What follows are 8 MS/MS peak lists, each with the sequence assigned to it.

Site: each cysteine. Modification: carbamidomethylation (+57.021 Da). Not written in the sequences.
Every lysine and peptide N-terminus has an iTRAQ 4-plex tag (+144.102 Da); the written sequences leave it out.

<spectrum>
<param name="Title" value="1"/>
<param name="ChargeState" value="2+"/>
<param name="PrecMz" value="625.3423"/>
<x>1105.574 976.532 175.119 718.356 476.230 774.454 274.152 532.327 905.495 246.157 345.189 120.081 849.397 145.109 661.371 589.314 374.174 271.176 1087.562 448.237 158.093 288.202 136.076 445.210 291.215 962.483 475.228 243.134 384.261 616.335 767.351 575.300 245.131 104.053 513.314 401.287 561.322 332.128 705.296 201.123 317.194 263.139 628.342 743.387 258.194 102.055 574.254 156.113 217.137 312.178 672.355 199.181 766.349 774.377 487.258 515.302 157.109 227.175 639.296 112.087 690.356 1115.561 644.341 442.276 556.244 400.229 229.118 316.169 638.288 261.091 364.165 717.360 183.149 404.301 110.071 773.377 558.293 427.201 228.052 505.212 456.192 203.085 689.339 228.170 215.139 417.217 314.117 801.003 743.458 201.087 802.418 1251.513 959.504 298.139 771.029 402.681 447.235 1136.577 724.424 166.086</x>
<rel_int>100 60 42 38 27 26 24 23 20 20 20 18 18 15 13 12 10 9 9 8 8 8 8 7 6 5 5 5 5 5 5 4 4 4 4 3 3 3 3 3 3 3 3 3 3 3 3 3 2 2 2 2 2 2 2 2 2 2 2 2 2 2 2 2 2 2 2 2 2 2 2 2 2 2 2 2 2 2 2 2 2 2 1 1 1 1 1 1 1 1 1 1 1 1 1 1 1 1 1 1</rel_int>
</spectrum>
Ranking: {"EAMLEMLLR": 0.99}
Formula: C51[13C]3H96N13[15N]O15S2; Backbone bonds with an ion: 8 of 8; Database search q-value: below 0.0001; From protein: Sperm-associated antigen 8 (Spag8, Q3V0Q6); Precursor neutral mass: 1248.670 Da; Order not fixed by the main ion series: none
Ion assignments:
- 102.055: E immonium
- 104.053: M immonium
- 112.087: R-NH3 immonium
- 145.109: intact tag
- 157.109: y1-H2O
- 158.093: y1-NH3
- 175.119: y1
- 199.181: internal LL-CO
- 203.085: internal AM
- 215.139: internal LE-CO
- 217.137: internal ML-CO
- 227.175: internal LL
- 243.134: internal LE
- 245.131: internal ML
- 246.157: a1
- 261.091: internal EM
- 271.176: y2-NH3
- 274.152: b1
- 288.202: y2
- 316.169: internal AML
- 317.194: a2
- 345.189: b2
- 374.174: internal MLE
- 384.261: y3-NH3
- 401.287: y3
- 445.210: internal AMLE
- 448.237: a3
- 476.230: b3
- 487.258: internal LEML
- 505.212: internal MLEM
- 515.302: y4-NH3
- 532.327: y4
- 561.322: a4
- 589.314: b4
- 616.335: p-H2O(2+)
- 644.341: y5-NH3
- 661.371: y5
- 718.356: b5
- 774.454: y6
- 849.397: b6
- 905.495: y7
- 959.504: y8-NH3
- 962.483: b7
- 976.532: y8

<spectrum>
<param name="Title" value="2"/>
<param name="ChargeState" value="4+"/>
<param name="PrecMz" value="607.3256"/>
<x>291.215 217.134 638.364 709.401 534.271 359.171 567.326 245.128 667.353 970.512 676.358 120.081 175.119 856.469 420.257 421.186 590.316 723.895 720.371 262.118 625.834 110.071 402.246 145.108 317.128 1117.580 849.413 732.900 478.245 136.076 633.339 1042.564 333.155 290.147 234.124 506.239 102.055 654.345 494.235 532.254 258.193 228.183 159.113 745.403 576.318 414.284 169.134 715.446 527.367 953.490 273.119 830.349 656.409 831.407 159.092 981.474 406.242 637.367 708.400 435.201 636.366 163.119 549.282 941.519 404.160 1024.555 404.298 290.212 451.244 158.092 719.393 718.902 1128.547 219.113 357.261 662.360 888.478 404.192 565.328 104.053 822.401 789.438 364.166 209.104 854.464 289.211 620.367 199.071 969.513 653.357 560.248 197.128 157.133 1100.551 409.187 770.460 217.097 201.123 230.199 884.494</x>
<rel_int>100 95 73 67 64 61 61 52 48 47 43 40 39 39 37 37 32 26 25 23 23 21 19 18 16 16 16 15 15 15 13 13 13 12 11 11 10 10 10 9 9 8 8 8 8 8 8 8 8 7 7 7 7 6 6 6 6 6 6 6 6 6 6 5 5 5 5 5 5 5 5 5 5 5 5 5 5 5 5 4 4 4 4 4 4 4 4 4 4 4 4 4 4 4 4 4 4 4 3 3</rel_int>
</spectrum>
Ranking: {"LVGLENNSAHATLIESVLMDR": 0.99}
Formula: C101[13C]3H176N29[15N]O34S; Backbone bonds with an ion: 19 of 20; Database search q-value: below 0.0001; From protein: Calicin (Ccin, Q8CDE2); Precursor neutral mass: 2425.273 Da; Order not fixed by the main ion series: S8-A9
Ion assignments:
- 102.055: E immonium
- 104.053: M immonium
- 110.071: H immonium
- 145.108: intact tag
- 158.092: y1-NH3
- 175.119: y1
- 230.199: a1
- 258.193: b1
- 273.119: y2-NH3
- 290.147: y2
- 357.261: b2
- 404.160: y3-NH3
- 414.284: b3
- 421.186: y3
- 527.367: b4
- 534.271: y4
- 590.316: b10(2+)
- 625.834: b11(2+)
- 633.339: y5
- 656.409: b5
- 667.353: b12-H2O(2+)
- 676.358: b12(2+)
- 720.371: y6
- 723.895: b13-H2O(2+)
- 732.900: b13(2+)
- 770.460: b6
- 789.438: b14(2+)
- 831.407: y7-H2O
- 849.413: y7
- 884.494: b7
- 888.478: b16-H2O(2+)
- 1024.555: b9-H2O
- 1042.564: b9
- 1117.580: b20-H2O(2+)

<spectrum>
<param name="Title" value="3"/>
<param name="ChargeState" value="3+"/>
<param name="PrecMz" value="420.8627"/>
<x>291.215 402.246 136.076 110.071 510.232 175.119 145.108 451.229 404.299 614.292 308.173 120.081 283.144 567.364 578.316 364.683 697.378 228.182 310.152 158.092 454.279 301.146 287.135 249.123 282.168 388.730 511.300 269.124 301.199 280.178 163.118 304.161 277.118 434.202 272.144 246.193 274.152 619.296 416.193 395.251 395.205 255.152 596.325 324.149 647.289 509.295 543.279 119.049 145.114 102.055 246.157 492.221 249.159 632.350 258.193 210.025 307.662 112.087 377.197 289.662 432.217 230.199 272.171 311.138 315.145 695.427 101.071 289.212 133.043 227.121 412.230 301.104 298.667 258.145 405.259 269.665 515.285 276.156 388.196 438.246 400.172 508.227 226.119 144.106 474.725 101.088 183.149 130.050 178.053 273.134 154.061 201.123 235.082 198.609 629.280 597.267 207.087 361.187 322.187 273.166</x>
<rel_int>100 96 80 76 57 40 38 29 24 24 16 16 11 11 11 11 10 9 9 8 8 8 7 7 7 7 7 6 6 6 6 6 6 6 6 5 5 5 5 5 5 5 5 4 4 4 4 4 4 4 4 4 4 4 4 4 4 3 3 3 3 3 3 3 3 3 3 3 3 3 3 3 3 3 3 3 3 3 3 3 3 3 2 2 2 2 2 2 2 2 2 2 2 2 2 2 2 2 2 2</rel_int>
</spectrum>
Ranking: {"YSDHYFER": 0.99}
Formula: C55[13C]3H77N14[15N]O17; Backbone bonds with an ion: 7 of 7; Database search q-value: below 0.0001; From protein: Alpha-N-acetylgalactosaminide alpha-2,6-sialyltransferase 2 (St6galnac2, P70277); Precursor neutral mass: 1259.566 Da; Order not fixed by the main ion series: none
Ion assignments:
- 102.055: E immonium
- 110.071: H immonium
- 112.087: R-NH3 immonium
- 120.081: F immonium
- 136.076: Y immonium
- 145.108: intact tag
- 158.092: y1-NH3
- 175.119: y1
- 226.119: y3(2+)
- 249.123: internal FE-CO
- 277.118: internal FE
- 280.178: a1
- 283.144: internal YF-CO
- 287.135: y2-NH3
- 304.161: y2
- 308.173: b1
- 311.138: internal YF
- 315.145: b4-H2O(2+)
- 324.149: b4(2+)
- 377.197: b2-H2O
- 395.205: b2
- 434.202: y3-NH3
- 451.229: y3
- 492.221: b3-H2O
- 510.232: b3
- 597.267: y4-NH3
- 614.292: y4
- 619.296: a4
- 629.280: b4-H2O
- 647.289: b4

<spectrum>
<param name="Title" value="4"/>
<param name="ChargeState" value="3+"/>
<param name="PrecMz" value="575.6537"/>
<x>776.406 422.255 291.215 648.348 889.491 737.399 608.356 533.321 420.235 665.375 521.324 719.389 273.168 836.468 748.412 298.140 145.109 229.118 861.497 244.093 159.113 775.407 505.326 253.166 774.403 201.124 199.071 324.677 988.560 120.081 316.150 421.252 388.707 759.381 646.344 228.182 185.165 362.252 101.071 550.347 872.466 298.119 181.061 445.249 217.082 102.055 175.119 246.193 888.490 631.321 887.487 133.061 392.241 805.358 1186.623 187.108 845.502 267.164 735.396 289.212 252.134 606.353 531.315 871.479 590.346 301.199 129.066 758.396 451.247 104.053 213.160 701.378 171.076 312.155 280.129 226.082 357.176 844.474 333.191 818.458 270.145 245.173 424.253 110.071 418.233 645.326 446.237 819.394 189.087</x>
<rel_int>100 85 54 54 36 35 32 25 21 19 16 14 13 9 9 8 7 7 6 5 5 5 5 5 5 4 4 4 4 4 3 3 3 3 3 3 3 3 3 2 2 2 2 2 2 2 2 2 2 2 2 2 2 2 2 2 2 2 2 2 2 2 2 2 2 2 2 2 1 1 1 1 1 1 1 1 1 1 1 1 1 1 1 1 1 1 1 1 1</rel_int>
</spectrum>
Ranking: {"QFIDQLVESVMK": 0.99}
Formula: C72[13C]6H129N17[15N]2O22S; Backbone bonds with an ion: 11 of 11; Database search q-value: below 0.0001; Precursor neutral mass: 1723.939 Da; Order not fixed by the main ion series: none
Ion assignments:
- 101.071: Q immonium
- 102.055: E immonium
- 104.053: M immonium
- 120.081: F immonium
- 145.109: intact tag
- 159.113: internal SV-CO
- 185.165: internal LV-CO
- 187.108: internal SV
- 189.087: internal ES-CO
- 199.071: internal ES-H2O
- 201.124: internal ID-CO
- 213.160: internal LV
- 217.082: internal ES
- 229.118: internal ID
- 244.093: internal DQ
- 245.173: a1
- 273.168: b1
- 291.215: y1
- 298.140: internal VES-H2O
- 316.150: internal VES
- 357.176: internal IDQ
- 392.241: a2
- 420.235: b2
- 422.255: y2
- 505.326: a3
- 521.324: y3
- 533.321: b3
- 590.346: y4-H2O
- 608.356: y4
- 631.321: b4-NH3
- 648.348: b4
- 719.389: y5-H2O
- 737.399: y5
- 748.412: a5
- 758.396: b5-H2O
- 759.381: b5-NH3
- 776.406: b5
- 818.458: y6-H2O
- 836.468: y6
- 861.497: a6
- 871.479: b6-H2O
- 872.466: b6-NH3
- 889.491: b6
- 988.560: b7
- 1186.623: b9-H2O

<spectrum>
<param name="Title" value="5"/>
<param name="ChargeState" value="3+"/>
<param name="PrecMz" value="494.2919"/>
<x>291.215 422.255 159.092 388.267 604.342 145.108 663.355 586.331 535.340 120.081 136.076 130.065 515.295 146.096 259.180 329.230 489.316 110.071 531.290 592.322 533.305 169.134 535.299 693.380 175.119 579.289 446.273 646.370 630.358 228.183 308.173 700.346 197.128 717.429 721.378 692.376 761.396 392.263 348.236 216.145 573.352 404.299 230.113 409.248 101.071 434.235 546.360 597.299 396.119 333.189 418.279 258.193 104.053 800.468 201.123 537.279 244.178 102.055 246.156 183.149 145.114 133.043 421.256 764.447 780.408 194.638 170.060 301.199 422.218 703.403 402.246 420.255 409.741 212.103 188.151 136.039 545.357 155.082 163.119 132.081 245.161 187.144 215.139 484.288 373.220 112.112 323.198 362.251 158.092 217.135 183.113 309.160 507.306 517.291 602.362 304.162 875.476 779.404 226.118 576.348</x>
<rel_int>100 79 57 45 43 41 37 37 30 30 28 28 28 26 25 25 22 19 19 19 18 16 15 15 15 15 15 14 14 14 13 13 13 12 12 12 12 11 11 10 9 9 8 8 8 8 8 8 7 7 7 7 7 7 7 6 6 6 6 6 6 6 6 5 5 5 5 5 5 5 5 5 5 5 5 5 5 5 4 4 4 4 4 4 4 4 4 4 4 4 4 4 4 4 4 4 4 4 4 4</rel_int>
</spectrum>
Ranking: {"TSLSALTQLMK": 0.99}
Formula: C59[13C]6H117N15[15N]2O19S; Backbone bonds with an ion: 9 of 10; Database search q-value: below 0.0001; From protein: Syntaxin-binding protein 3 (Stxbp3, Q60770); Precursor neutral mass: 1479.854 Da; Order not fixed by the main ion series: T7-Q8
Ion assignments:
- 101.071: Q immonium
- 104.053: M immonium
- 145.108: intact tag
- 246.156: b1
- 291.215: y1
- 333.189: b2
- 418.279: a3
- 422.255: y2
- 446.273: b3
- 515.295: b4-H2O
- 533.305: b4
- 535.340: y3
- 576.348: a5
- 586.331: b5-H2O
- 604.342: b5
- 646.370: y4-NH3
- 717.429: b6
- 764.447: y5
- 800.468: b7-H2O

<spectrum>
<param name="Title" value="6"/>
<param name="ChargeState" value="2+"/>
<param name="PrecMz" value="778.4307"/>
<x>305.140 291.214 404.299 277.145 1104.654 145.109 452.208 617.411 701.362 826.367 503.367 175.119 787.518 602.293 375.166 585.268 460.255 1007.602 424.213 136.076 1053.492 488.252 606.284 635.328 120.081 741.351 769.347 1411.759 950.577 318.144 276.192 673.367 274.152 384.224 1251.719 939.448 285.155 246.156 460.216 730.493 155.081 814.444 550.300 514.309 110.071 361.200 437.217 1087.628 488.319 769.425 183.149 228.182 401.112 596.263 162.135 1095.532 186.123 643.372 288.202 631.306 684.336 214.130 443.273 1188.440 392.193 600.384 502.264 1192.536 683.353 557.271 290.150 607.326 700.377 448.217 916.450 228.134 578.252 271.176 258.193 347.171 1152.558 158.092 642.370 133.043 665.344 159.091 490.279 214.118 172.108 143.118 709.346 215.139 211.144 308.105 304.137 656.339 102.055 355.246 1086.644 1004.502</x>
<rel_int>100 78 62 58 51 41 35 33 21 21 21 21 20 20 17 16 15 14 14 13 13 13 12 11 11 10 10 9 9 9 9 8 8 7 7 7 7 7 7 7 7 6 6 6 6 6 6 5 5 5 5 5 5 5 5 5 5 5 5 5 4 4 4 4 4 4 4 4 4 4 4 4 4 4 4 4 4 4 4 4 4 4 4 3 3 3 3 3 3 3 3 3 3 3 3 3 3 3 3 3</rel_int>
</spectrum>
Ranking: {"CFPGYGINVLK": 0.99}
Formula: C67[13C]6H114N16[15N]2O17S; Backbone bonds with an ion: 10 of 10; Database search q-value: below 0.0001; From protein: Zona pellucida-binding protein 1 (Zpbp, Q62522); Precursor neutral mass: 1554.847 Da; Order not fixed by the main ion series: none
Ion assignments:
- 120.081: F immonium
- 133.043: C(cam) immonium
- 136.076: Y immonium
- 145.109: intact tag
- 155.081: internal PG
- 186.123: internal NV-CO
- 214.118: internal NV
- 228.134: internal IN
- 277.145: a1
- 285.155: internal GIN
- 291.214: y1
- 305.140: b1
- 318.144: internal PGY
- 375.166: internal PGYG
- 384.224: internal GINV
- 404.299: y2
- 424.213: a2
- 448.217: internal YGIN
- 452.208: b2
- 488.252: internal PGYGI
- 503.367: y3
- 600.384: y4-NH3
- 602.293: internal PGYGIN
- 606.284: b4
- 617.411: y4
- 730.493: y5
- 741.351: a5
- 769.347: b5
- 769.425: p-H2O(2+)
- 787.518: y6
- 826.367: b6
- 939.448: b7
- 950.577: y7
- 1007.602: y8
- 1053.492: b8
- 1087.628: y9-NH3
- 1104.654: y9
- 1152.558: b9
- 1251.719: y10

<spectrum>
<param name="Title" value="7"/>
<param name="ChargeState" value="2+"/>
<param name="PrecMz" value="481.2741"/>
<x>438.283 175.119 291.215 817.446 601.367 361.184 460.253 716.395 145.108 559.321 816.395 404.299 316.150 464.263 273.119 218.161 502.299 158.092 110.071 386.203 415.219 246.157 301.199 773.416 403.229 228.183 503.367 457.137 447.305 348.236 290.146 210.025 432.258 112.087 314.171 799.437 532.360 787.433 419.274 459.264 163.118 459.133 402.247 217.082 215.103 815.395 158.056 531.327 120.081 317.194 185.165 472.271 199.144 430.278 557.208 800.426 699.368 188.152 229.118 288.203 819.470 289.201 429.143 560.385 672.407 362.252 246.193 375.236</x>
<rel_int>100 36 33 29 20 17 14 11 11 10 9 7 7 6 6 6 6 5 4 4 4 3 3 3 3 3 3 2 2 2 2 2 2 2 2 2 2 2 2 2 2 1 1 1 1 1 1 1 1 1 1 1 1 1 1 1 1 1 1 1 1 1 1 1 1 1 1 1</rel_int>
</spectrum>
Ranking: {"TDVVIDR": 0.99}
Formula: C38[13C]3H72N11[15N]O14; Backbone bonds with an ion: 6 of 6; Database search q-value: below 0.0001; From protein: Normal mucosa of esophagus-specific gene 1 protein (Nmes1, Q810Q5); Precursor neutral mass: 960.534 Da; Order not fixed by the main ion series: none
Ion assignments:
- 112.087: R-NH3 immonium
- 145.108: intact tag
- 158.092: y1-NH3
- 175.119: y1
- 218.161: a1
- 246.157: b1
- 273.119: y2-NH3
- 290.146: y2
- 314.171: internal DVV
- 361.184: b2
- 386.203: y3-NH3
- 403.229: y3
- 432.258: a3
- 460.253: b3
- 472.271: p-H2O(2+)
- 502.299: y4
- 531.327: a4
- 559.321: b4
- 601.367: y5
- 672.407: b5
- 699.368: y6-NH3
- 716.395: y6
- 787.433: b6

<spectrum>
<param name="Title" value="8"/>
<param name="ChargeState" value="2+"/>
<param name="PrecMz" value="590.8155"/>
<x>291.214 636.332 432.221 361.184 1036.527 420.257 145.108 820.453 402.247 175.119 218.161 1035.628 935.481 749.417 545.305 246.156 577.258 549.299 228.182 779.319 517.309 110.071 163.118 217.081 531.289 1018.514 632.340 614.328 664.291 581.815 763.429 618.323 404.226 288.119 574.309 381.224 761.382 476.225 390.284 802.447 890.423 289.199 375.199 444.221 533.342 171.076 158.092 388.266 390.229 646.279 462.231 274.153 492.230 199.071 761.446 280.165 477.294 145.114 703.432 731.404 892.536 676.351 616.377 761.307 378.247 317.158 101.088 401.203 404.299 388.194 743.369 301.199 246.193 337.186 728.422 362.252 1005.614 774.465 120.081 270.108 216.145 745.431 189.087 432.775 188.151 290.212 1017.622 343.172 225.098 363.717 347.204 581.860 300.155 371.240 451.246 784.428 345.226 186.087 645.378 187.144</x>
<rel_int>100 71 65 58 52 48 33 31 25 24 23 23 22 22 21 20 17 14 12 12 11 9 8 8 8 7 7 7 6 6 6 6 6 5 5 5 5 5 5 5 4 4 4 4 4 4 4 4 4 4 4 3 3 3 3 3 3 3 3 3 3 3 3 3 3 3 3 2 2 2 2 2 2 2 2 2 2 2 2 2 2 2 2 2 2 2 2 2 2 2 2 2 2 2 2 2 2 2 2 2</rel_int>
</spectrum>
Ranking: {"TDAISEEK": 0.99}
Formula: C44[13C]6H85N11[15N]2O19; Backbone bonds with an ion: 7 of 7; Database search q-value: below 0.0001; From protein: Small COPII coat GTPase SAR1A (Sar1a, P36536); Precursor neutral mass: 1179.616 Da; Order not fixed by the main ion series: none
Ion assignments:
- 145.108: intact tag
- 189.087: internal SE-CO
- 199.071: internal SE-H2O
- 217.081: internal SE
- 218.161: a1
- 246.156: b1
- 291.214: y1
- 300.155: internal DAI
- 343.172: b2-H2O
- 361.184: b2
- 401.203: internal AISE
- 402.247: y2-H2O
- 404.226: a3
- 420.257: y2
- 432.221: b3
- 517.309: a4
- 531.289: y3-H2O
- 545.305: b4
- 549.299: y3
- 581.815: p-H2O(2+)
- 614.328: b5-H2O
- 618.323: y4-H2O
- 632.340: b5
- 636.332: y4
- 731.404: y5-H2O
- 743.369: b6-H2O
- 749.417: y5
- 761.382: b6
- 802.447: y6-H2O
- 820.453: y6
- 890.423: b7
- 935.481: y7

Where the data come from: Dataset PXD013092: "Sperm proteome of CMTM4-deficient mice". Material from Mus musculus was analysed. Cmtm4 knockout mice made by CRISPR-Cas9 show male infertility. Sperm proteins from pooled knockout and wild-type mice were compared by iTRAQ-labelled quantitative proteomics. Protein digestion was performed with trypsin. Tandem mass spectra were obtained on Q Exactive.